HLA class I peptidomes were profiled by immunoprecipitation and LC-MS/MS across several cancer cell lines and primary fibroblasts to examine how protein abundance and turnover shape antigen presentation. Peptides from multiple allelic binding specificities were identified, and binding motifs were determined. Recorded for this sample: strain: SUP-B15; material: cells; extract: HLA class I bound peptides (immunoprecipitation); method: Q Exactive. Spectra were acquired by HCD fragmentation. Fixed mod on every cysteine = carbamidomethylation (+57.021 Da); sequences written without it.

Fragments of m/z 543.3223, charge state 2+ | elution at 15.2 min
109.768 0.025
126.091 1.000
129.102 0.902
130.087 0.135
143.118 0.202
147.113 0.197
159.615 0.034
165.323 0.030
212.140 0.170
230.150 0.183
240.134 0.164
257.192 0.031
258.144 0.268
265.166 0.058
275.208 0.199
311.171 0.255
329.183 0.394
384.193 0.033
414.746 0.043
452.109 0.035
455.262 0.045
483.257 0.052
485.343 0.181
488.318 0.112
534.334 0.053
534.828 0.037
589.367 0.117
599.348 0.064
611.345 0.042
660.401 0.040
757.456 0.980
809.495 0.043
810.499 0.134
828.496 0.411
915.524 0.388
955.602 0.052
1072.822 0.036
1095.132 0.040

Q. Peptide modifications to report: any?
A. Yes, this peptide carries acetylation on the N-terminus.

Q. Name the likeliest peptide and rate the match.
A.
#1 [Acetyl]-KSAPATGGVKK 99%

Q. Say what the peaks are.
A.
- y8, 757.456
- y1-H2O, 129.102
- y9, 828.496
- b3, 329.183
- y10, 915.524
- b2, 258.144
- b3-H2O, 311.171
- a1, 143.118
- y2, 275.208
- y1, 147.113
- a2, 230.150
- b2-H2O, 240.134
- y1-NH3, 130.087
- y6, 589.367
- y5, 488.318
- internal PATGGV, 483.257
- y9^2, 414.746
- y7, 660.401

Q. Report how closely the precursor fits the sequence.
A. From the calculated m/z, 543.3193, an error of +5.5 ppm follows.

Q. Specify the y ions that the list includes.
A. y1, y2, y5, y6, y7, y8, y9 and y10.

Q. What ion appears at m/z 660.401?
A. m/z 660.401 = y7; the last 7 residues (ATGGVKK), charge 1+.